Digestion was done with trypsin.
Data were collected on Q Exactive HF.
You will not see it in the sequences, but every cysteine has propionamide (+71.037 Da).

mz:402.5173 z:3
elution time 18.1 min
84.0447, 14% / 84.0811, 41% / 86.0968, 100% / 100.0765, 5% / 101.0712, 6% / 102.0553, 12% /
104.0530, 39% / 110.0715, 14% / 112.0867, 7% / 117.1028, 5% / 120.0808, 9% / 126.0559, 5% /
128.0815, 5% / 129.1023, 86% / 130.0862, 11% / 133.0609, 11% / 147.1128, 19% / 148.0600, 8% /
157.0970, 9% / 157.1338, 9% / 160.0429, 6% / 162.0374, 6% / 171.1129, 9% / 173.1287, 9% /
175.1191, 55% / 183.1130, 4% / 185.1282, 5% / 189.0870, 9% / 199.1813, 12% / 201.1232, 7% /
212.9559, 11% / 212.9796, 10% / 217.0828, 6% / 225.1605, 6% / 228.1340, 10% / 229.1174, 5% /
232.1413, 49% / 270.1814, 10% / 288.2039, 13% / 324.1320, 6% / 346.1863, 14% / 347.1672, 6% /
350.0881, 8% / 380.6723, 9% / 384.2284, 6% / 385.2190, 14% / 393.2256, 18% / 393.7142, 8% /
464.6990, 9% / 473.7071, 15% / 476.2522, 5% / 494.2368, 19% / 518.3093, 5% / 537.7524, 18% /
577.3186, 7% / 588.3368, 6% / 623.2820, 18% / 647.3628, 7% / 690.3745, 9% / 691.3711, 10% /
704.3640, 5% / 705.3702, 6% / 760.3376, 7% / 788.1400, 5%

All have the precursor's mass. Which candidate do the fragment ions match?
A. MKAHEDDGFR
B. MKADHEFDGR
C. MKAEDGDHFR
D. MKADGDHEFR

Chosen: B (MKADHEFDGR).

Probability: 99%
Annotation:
* 175.12 = y1
* 232.14 = y2
* 84.08 = Imm-K-NH3
* 104.05 = Imm-M
* 494.24 = y4
* 537.75 = y9++
* 623.28 = y5
* 473.71 = y8++
* 84.04 = Imm-E-H2O
* 110.07 = Imm-H
* 102.06 = Imm-E
* 464.70 = y8-H2O++
* 120.08 = Imm-F
* 380.67 = y6++
* 112.09 = Imm-R-NH3
* 760.34 = y6
* 347.17 = y3
* 324.13 = internal ADH